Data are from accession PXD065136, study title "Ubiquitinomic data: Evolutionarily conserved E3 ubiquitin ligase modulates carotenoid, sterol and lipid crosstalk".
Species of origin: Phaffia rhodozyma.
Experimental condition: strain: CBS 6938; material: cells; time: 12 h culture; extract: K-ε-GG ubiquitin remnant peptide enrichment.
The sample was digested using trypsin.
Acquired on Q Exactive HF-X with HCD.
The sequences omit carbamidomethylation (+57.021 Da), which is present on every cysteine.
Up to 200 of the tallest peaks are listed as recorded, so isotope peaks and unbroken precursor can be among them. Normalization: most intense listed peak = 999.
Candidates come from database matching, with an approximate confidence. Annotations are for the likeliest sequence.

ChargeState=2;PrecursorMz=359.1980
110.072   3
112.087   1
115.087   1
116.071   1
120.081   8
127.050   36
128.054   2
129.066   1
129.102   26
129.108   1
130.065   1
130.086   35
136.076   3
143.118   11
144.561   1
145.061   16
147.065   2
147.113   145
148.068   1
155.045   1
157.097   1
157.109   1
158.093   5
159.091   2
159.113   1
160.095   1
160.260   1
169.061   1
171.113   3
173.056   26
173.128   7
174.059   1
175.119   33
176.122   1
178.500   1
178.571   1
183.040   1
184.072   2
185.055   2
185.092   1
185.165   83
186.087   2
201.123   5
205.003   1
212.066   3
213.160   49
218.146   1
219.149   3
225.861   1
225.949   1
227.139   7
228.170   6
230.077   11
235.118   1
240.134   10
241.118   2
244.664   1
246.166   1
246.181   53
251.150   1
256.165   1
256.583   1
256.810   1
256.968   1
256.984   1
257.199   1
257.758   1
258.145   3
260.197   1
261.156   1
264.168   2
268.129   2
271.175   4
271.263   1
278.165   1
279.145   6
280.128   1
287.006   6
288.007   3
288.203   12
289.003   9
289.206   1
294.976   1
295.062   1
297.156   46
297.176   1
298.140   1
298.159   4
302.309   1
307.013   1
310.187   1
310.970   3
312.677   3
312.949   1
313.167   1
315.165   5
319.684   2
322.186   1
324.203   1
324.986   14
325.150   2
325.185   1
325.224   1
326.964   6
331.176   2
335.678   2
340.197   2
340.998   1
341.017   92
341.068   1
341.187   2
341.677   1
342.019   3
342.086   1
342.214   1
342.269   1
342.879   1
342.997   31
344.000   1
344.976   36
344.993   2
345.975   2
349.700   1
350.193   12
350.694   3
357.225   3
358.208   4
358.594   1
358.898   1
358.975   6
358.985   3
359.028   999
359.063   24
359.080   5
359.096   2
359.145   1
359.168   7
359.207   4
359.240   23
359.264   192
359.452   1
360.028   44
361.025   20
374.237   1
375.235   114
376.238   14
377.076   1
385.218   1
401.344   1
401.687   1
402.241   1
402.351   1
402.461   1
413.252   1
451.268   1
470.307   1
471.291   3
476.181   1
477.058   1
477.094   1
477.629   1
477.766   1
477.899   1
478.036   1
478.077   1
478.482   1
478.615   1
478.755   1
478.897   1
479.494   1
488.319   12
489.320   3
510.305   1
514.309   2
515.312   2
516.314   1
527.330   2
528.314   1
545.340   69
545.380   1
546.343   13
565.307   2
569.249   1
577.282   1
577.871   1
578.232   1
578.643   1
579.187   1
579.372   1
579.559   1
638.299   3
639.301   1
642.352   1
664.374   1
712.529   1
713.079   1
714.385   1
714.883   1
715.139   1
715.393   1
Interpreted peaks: 175.12 = y1 +R, 288.20 = y2 +L, 375.24 = y3 +S, 488.32 = y4 +L, 244.66 = y4 2+, 545.34 = y5 +G, 173.06 = b2 +GD, 230.08 = b3 +G, 157.11 = y1-H2O, 158.09 = y1-NH3, 271.18 = y2-NH3, 357.23 = y3-H2O, 470.31 = y4-H2O, 471.29 = y4-NH3, 527.33 = y5-H2O, 528.31 = y5-NH3, 264.17 = y5-H2O 2+, 642.35 = y6-H2O, 155.05 = b2-H2O, 212.07 = b3-H2O, 325.15 = b4-H2O, 145.06 = a2, 350.19 = precursor-H2O 2+, 240.13 = internal-GLS-H2O, 258.15 = internal-GLS, 112.09 = imm R-NH3, 174.06 = b2 iso1, 176.12 = y1 iso1, 289.21 = y2 iso1, 350.69 = precursor-H2O 2+ iso1, 376.24 = y3 iso1, 489.32 = y4 iso1, 546.34 = y5 iso1
Best candidate: GDGLSLR [0.99]
Modifications: none; Elemental formula: C29H52N10O11; Monoisotopic mass: 716.3817 Da; Error: -0.4 ppm; Intensity explained: 15%; Source protein: Inosine-5'-monophosphate dehydrogenase (A0A0F7SXB9); Order not shown by the fragments: G1-D2